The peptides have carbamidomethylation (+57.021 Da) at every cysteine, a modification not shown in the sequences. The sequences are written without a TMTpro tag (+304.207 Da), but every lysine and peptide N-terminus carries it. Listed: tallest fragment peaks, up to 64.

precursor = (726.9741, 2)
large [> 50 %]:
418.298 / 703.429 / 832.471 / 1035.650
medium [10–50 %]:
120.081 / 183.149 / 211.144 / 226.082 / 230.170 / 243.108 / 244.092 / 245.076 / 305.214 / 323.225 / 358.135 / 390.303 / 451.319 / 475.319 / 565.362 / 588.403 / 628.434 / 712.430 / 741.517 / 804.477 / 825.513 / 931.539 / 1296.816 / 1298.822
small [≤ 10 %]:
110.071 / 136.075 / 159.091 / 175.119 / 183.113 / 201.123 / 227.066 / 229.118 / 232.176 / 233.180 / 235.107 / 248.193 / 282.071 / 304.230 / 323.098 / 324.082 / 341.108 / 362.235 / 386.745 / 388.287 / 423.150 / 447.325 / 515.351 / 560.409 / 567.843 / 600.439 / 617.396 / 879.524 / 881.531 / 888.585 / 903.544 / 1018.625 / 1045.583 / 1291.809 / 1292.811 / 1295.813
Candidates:
1. LPIIFNK - 99%
Elemental formula: C58[13C]14H119N11[15N]4O15
Matched intensity: 43%
From protein: Complement C1q tumor necrosis factor-related protein 7 (C1QTNF7, Q9BXJ2)
Location: 163-169
Protein's organism: Homo sapiens
Measured neutral mass: 1451.934 Da
Assignments: 451.32 is y1, 565.36 is y2, 712.43 is y3, 825.51 is y4, 1035.65 is y6, 418.30 is b1, 515.35 is b2, 628.43 is b3, 741.52 is b4, 888.59 is b5, 1018.63 is y6-NH3, 390.30 is a1, 600.44 is a3, 120.08 is immonium F, 305.21 is tag ion

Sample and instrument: Biological source: Homo sapiens. Protein digestion was performed with trypsin. Fragmentation was carried out by HCD, with Orbitrap Exploris 480 as the instrument.